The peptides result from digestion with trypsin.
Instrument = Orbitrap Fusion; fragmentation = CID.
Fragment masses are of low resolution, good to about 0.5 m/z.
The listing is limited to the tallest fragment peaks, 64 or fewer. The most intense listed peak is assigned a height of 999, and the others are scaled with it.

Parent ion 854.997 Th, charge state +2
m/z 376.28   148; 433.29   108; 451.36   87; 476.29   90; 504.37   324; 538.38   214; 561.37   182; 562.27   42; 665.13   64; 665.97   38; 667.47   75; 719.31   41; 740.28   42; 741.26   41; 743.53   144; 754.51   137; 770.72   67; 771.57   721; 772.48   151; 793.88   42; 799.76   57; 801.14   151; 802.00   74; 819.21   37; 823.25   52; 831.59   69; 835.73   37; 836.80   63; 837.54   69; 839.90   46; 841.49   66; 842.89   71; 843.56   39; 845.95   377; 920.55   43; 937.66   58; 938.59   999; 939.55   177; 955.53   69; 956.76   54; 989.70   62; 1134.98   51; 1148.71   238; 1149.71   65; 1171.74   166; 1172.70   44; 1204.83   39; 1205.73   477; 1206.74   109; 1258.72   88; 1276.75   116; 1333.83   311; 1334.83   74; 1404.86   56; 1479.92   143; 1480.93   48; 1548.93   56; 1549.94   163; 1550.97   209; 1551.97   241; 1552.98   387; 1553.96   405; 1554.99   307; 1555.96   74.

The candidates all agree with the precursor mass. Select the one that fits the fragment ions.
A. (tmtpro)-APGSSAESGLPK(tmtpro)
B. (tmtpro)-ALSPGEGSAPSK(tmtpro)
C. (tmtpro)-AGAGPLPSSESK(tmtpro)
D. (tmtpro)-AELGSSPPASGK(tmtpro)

Chosen: C ((tmtpro)-AGAGPLPSSESK(tmtpro)). Count the b and y ions that match: 5 for A, 8 for B, 18 for C and 7 for D.

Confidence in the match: very high, 99%
Peak identities: 451.36 y1; 538.38 y2; 667.47 y3; 754.51 y4; 841.49 y5; 938.59 y6; 1148.71 y8; 1205.73 y9; 1276.75 y10; 1333.83 y11; 376.28 b1; 433.29 b2; 504.37 b3; 561.37 b4; 771.57 b6; 955.53 b8; 1171.74 b10; 1258.72 b11; 920.55 y6-H2O; 937.66 b8-H2O; 476.29 a3; 743.53 a6; 845.95 precursor-H2O(2+); 562.27 b4 M+1; 772.48 b6 M+1; 939.55 y6 M+1; 1149.71 y8 M+1; 1172.70 b10 M+1; 1206.74 y9 M+1; 1334.83 y11 M+1